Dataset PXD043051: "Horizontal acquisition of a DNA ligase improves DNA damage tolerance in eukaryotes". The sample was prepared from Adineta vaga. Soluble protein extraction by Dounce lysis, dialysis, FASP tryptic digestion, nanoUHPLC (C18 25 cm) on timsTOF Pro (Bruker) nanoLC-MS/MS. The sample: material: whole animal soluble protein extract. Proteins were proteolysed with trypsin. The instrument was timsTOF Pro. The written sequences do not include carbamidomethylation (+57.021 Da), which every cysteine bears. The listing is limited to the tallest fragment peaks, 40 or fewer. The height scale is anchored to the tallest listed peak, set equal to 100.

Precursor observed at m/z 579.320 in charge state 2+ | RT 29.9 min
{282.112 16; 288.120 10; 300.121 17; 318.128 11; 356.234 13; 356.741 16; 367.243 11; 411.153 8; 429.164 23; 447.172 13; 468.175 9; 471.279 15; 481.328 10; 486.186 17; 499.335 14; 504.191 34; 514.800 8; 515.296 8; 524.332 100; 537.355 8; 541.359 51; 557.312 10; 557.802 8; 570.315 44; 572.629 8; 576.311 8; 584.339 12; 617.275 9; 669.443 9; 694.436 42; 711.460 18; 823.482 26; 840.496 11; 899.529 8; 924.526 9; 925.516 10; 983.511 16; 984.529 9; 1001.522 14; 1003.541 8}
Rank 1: [Acetyl]-SSTEGIPIRR
Confidence: 99%
Intensity explained: 72%; Cleavages seen: 7 of 9; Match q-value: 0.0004
Fragment annotation:
| m/z | ion |
|---|---|
| 288.120 | internal TEG |
| 300.121 | b3-H2O |
| 318.128 | b3 |
| 356.234 | y6^2+ |
| 367.243 | internal PIR |
| 429.164 | b4-H2O |
| 447.172 | b4 |
| 471.279 | y8^2+ |
| 486.186 | b5-H2O |
| 504.191 | b5 |
| 514.800 | y9^2+ |
| 524.332 | y4-NH3 |
| 541.359 | y4 |
| 570.315 | prec-H2O^2+ |
| 617.275 | b6 |
| 694.436 | y6-NH3 |
| 711.460 | y6 |
| 823.482 | y7-NH3 |
| 840.496 | y7 |
| 924.526 | y8-NH3 |
| 983.511 | b9 |